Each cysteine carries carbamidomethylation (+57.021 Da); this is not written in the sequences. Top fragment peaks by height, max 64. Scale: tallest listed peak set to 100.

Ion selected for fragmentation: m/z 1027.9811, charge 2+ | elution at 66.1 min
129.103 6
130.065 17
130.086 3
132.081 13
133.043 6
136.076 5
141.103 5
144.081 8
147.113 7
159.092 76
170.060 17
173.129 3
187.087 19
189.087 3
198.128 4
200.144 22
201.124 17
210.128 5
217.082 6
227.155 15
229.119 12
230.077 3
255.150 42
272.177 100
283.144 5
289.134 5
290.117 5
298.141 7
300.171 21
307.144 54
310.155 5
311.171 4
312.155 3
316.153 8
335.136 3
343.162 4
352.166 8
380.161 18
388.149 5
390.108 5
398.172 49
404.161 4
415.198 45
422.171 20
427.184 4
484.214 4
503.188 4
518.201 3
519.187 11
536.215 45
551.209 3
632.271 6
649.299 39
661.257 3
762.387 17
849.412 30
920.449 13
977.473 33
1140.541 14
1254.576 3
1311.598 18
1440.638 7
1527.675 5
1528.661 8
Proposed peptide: WIDLSEGNYGASLLNDCK
Estimated confidence: confident
Precursor neutral mass: 2053.948 Da; Order not shown by the fragments: W1-I2
Labelled peaks:
129.103 → y1-H2O
130.086 → y1-NH3
133.043 → imm. C(cam)
136.076 → imm. Y
147.113 → y1
159.092 → imm. W
173.129 → int. LS-CO
189.087 → int. SE-CO
201.124 → int. LS
217.082 → int. SE
229.119 → int. ID
230.077 → int. ND
272.177 → a2
289.134 → y2-H2O
290.117 → y2-NH3
298.141 → int. DLS-H2O
300.171 → b2
307.144 → y2
316.153 → int. DLS
335.136 → int. GNY
343.162 → int. LND
388.149 → int. SEGN
390.108 → int. NDC
404.161 → y3-H2O
415.198 → b3
422.171 → y3
518.201 → y4-H2O
519.187 → y4-NH3
536.215 → y4
632.271 → y5-NH3
649.299 → y5
762.387 → y6
849.412 → y7
920.449 → y8
977.473 → y9
1140.541 → y10
1254.576 → y11
1311.598 → y12
1440.638 → y13
1527.675 → y14

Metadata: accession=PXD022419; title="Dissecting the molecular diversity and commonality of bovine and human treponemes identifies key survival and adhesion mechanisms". Digestion was done with trypsin. Instrument for these spectra: Q Exactive.